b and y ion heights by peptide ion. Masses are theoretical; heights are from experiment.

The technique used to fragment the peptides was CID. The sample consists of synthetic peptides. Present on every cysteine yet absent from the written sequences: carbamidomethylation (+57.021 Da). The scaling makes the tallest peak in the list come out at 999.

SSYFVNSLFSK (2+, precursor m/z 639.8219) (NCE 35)
234.145	105	y2
338.135	162	b3
381.213	326	y3
471.258	7	y8^2+
485.203	242	b4
494.297	119	y4
552.790	999	y9^2+
581.329	209	y5
584.271	315	b5
596.306	27	y10^2+
695.372	774	y6
698.314	96	b6
785.346	49	b7
794.441	816	y7
898.430	132	b8
941.509	839	y8
1045.499	161	b9
1104.572	271	y9
1132.531	51	b10
1191.604	4	y10

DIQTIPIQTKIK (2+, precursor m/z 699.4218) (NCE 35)
229.118	16	b2
260.197	6	y2
357.177	39	b3
365.745	1	y6^2+
388.292	7	y3
414.271	24	y7^2+
458.225	104	b4
489.340	17	y4
521.337	8	y9^2+
571.309	39	b5
585.366	106	y10^2+
617.398	19	y5
626.369	12	b11^2+
641.908	76	y11^2+
668.361	14	b6
730.482	19	y6
781.445	5	b7
827.535	999	y7
909.504	5	b8
940.619	84	y8
1010.552	3	b9
1041.667	120	y9
1138.647	3	b10
1169.725	13	y10
1251.731	24	b11

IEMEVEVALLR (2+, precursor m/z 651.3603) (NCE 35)
243.134	256	b2
286.200	8	y5^2+
288.203	107	y2
374.174	105	b3
400.255	15	y7^2+
401.287	134	y3
472.324	272	y4
503.217	327	b4
530.297	330	y9^2+
571.393	313	y5
594.818	160	y10^2+
602.285	341	b5
700.435	999	y6
731.328	116	b6
799.504	952	y7
830.396	159	b7
901.434	95	b8
928.546	314	y8
1014.518	91	b9
1059.587	619	y9
1127.602	64	b10
1188.629	31	y10

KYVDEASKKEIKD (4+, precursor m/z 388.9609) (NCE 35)
131.574	1	y2^2+
134.045	18	y1
188.116	1	y3^2+
211.459	3	y5^3+
252.637	4	y4^2+
253.634	9	b4^2+
262.140	29	y2
283.168	28	y7^3+
292.166	29	b2
306.847	662	y8^3+
316.684	28	y5^2+
318.155	23	b5^2+
349.861	297	y9^3+
375.224	124	y3
380.732	999	y6^2+
391.234	5	b3
393.540	52	b10^3+
397.190	6	b7^2+
421.226	89	y11^3+
424.248	686	y7^2+
431.235	14	b11^3+
459.766	536	y8^2+
461.237	22	b8^2+
473.933	115	b12^3+
475.580	519	y12^3+
504.266	16	y4
506.261	291	b4
524.288	144	y9^2+
525.285	61	b9^2+
581.801	143	y10^2+
589.806	8	b10^2+
631.335	43	y11^2+
632.361	31	y5
635.304	134	b5
646.348	11	b11^2+
706.341	3	b6
710.396	4	b12^2+
712.867	1	y12^2+
760.456	2	y6
793.373	3	b7
918.525	1	y8
921.468	1	b8

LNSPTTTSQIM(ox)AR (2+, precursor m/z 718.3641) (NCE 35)
228.134	44	b2
246.156	37	y2
315.166	78	b3
361.187	1	y6^2+
393.191	143	y3
411.711	2	y7^2+
412.219	7	b4
462.234	3	y8^2+
506.276	160	y4
513.267	39	b5
561.285	854	y10^2+
604.801	999	y11^2+
614.314	24	b6
634.334	116	y5
661.822	53	y12^2+
715.362	1	b7
721.366	46	y6
802.394	19	b8
822.414	295	y7
923.461	210	y8
930.453	46	b9
1024.509	80	y9
1043.537	55	b10
1121.562	455	y10
1190.572	35	b11
1208.594	169	y11
1261.609	30	b12
1322.637	4	y12

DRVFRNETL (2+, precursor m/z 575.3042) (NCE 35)
233.150	15	y2
259.640	4	b4^2+
272.135	21	b2
337.690	20	b5^2+
362.192	1	y3
371.204	10	b3
390.206	1	y6^2+
394.712	23	b6^2+
459.233	117	b7^2+
476.235	7	y4
509.757	102	b8^2+
517.791	999	y8^2+
518.272	999	b4
632.336	18	y5
674.373	12	b5
779.405	29	y6
788.416	1	b6
878.473	50	y7
917.459	2	b7
1018.506	1	b8

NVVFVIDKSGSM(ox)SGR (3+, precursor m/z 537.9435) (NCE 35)
160.090	1	y3^2+
175.119	14	y1
214.119	108	b2
232.140	4	y2
233.608	3	y4^2+
277.124	14	y5^2+
305.634	4	y6^2+
313.187	105	b3
319.172	12	y3
349.150	6	y7^2+
458.269	21	b8^2+
460.255	38	b4
466.208	10	y4
470.711	69	y9^2+
501.785	35	b9^2+
527.253	50	y10^2+
530.295	3	b10^2+
553.240	13	y5
559.324	31	b5
573.811	10	b11^2+
576.788	97	y11^2+
610.261	18	y6
647.329	10	b12^2+
650.322	345	y12^2+
672.408	14	b6
690.845	126	b13^2+
697.293	15	y7
699.856	999	y13^2+
719.356	7	b14^2+
749.390	15	y14^2+
787.435	8	b7
825.388	6	y8
915.530	4	b8
940.415	1	y9
1002.562	3	b9
1059.583	3	b10
1146.615	1	b11

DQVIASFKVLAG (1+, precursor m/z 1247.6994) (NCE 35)
359.229	1	y4
456.245	29	b4
487.324	37	y5
527.282	46	b5
614.314	50	b6
634.392	19	y6
721.424	36	y7
761.383	151	b7
792.461	34	y8
889.478	77	b8
905.545	26	y9
988.546	999	b9
1004.614	15	y10
1101.630	861	b10
1132.672	107	y11
1172.667	959	b11

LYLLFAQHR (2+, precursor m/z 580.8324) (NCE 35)
175.119	33	y1
256.140	5	y4^2+
277.155	368	b2
312.178	119	y2
329.675	67	y5^2+
386.217	81	y6^2+
390.239	495	b3
440.236	201	y3
442.759	557	y7^2+
503.323	103	b4
511.274	469	y4
524.290	209	y8^2+
650.391	68	b5
658.342	999	y5
721.428	65	b6
771.426	570	y6
849.487	29	b7
884.510	360	y7
986.546	88	b8
1047.573	12	y8

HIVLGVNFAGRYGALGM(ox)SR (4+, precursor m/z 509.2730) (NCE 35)
175.119	17	y1
205.097	4	y3^2+
232.155	6	b4^2+
233.608	25	y4^2+
251.150	15	b2
262.151	77	y2
290.150	126	y5^2+
310.200	151	b6^2+
325.668	30	y6^2+
350.219	30	b3
354.179	12	y7^2+
367.221	126	b7^2+
385.529	29	y11^3+
409.186	52	y3
434.552	283	y12^3+
435.711	60	y8^2+
440.756	551	b8^2+
443.247	19	b12^3+
462.254	136	b13^3+
463.303	57	b4
466.208	552	y4
476.274	367	b9^2+
485.933	96	b14^3+
504.785	1	b10^2+
505.589	2	y14^3+
520.324	207	b5
523.628	263	b15^3+
524.596	61	y15^3+
542.272	820	y10^2+
542.635	999	b16^3+
562.291	7	y16^3+
577.790	809	y11^2+
582.835	20	b11^2+
591.647	43	b17^3+
595.314	38	y17^3+
619.393	356	b6
620.658	157	b18^3+
650.329	32	y6
651.325	665	y12^2+
664.367	41	b12^2+
692.878	131	b13^2+
707.350	26	y7
708.346	258	y13^2+
728.396	781	b14^2+
733.436	355	b7
784.938	40	b15^2+
786.391	24	y15^2+
813.449	7	b16^2+
870.414	8	y8
880.504	36	b8
892.467	3	y17^2+
930.483	1	b18^2+
951.541	1	b9

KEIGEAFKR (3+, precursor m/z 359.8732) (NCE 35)
152.111	1	y2^2+
175.119	26	y1
186.118	1	b3^2+
225.645	39	y3^2+
258.145	8	b2
261.163	337	y4^2+
279.150	4	b5^2+
303.214	66	y2
314.669	3	b6^2+
325.685	8	y5^2+
354.195	999	y6^2+
371.229	7	b3
388.203	4	b7^2+
410.737	290	y7^2+
428.250	5	b4
450.282	55	y3
475.259	504	y8^2+
521.319	36	y4
557.293	40	b5
628.330	6	b6
650.362	5	y5
707.383	34	y6
775.398	2	b7
820.468	1	y7

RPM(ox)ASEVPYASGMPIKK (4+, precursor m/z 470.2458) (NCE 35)
138.108	1	y2^2+
147.113	9	y1
162.453	1	y4^3+
201.102	20	b3^2+
206.133	1	y5^3+
225.140	4	y6^3+
236.620	7	b4^2+
243.176	21	y4^2+
254.151	200	y7^3+
254.161	200	b2
275.208	4	y2
280.136	50	b5^2+
332.185	7	y9^3+
337.207	10	y6^2+
344.658	55	b6^2+
364.535	472	y10^3+
388.292	13	y3
394.192	169	b7^2+
397.558	45	y11^3+
401.197	18	b3
416.241	24	y8^2+
472.234	1	b4
485.345	20	y4
493.262	14	y14^3+
497.773	27	y9^2+
524.250	12	b9^2+
542.274	749	y15^3+
546.299	999	y10^2+
559.266	17	b5
574.625	75	y16^3+
577.957	9	b16^3+
595.834	117	y11^2+
603.285	27	b11^2+
616.385	7	y5
631.795	12	b12^2+
660.355	172	y12^2+
673.407	7	y6
688.308	126	b6
697.316	6	b13^2+
703.871	48	y13^2+
739.390	26	y14^2+
760.439	6	y7
787.377	59	b7
802.384	1	b15^2+
831.476	3	y8
861.434	1	y16^2+
1091.592	1	y10

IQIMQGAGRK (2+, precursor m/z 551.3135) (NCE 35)
242.150	647	b2
303.214	183	y2
308.680	32	y6^2+
355.234	588	b3
360.235	128	y3
374.200	93	y7^2+
430.742	421	y8^2+
431.272	984	y4
478.261	364	b9^2+
486.274	644	b4
488.294	613	y5
494.771	581	y9^2+
614.333	113	b5
616.353	500	y6
671.354	84	b6
742.392	63	b7
747.393	833	y7
799.413	56	b8
860.477	999	y8
955.514	323	b9
988.536	11	y9